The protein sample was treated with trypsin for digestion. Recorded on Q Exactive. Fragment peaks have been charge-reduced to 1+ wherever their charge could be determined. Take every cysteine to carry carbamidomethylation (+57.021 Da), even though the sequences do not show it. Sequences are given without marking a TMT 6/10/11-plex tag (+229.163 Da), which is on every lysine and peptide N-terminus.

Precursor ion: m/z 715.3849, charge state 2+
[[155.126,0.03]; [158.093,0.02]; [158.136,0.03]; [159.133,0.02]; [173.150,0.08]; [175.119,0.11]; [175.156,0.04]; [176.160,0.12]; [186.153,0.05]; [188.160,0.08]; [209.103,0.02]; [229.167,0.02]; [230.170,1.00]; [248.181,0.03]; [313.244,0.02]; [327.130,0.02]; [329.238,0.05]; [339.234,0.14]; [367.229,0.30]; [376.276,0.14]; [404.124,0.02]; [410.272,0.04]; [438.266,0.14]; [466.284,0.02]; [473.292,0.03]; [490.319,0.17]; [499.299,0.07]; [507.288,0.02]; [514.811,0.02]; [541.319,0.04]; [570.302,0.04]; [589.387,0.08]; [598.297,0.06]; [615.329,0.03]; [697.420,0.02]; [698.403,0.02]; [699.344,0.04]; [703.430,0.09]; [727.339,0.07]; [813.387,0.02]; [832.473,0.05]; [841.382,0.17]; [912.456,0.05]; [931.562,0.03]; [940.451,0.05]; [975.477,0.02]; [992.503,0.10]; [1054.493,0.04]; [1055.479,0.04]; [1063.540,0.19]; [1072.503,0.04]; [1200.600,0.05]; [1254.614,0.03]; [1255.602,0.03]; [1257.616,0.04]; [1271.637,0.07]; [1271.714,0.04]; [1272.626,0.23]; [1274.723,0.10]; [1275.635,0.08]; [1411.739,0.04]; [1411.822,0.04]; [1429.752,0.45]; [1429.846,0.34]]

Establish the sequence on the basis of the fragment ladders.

The precursor appears at m/z 715.3849 with charge 2+; its neutral mass is 1428.755 Da.

Start at 19.018 (water plus a proton) and follow the y series from the C-terminus:
y1 376.276: +357.258 = K(+229.16)
y2 490.319: +114.043 = N
y3 589.387: +99.068 = V
y4 703.430: +114.043 = N
y5 832.473: +129.043 = E
y6 992.503: +160.030 = C(+57.02)
y7 1063.540: +71.037 = A
Delta (MH+ - last y): 366.22 = H with the terminal +229.16

Start at 1.007 (a proton) and follow the b series from the N-terminus:
b1 367.229: +366.222 = H with the terminal +229.16
b2 438.266: +71.037 = A
b3 598.297: +160.031 = C(+57.02)
b4 727.339: +129.042 = E
b5 841.382: +114.043 = N
b6 940.451: +99.069 = V
b7 1054.493: +114.042 = N
From the last b ion to the whole peptide (MH+, less water): 357.26 = K(+229.16)

Match = HACENVNK, mass (calc.) = 1428.755 Da.

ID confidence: very strong, 99%
Annotation:
m/z 230.170: whole tag
m/z 339.234: a1
m/z 367.229: b1
m/z 376.276: y1
m/z 404.124: int(CEN)
m/z 410.272: a2
m/z 438.266: b2
m/z 473.292: y2-NH3
m/z 490.319: y2
m/z 570.302: a3
m/z 589.387: y3
m/z 598.297: b3
m/z 699.344: a4
m/z 703.430: y4
m/z 727.339: b4
m/z 813.387: a5
m/z 832.473: y5
m/z 841.382: b5
m/z 912.456: a6
m/z 940.451: b6
m/z 975.477: y6-NH3
m/z 992.503: y6
m/z 1054.493: b7
m/z 1063.540: y7
m/z 1429.752: parent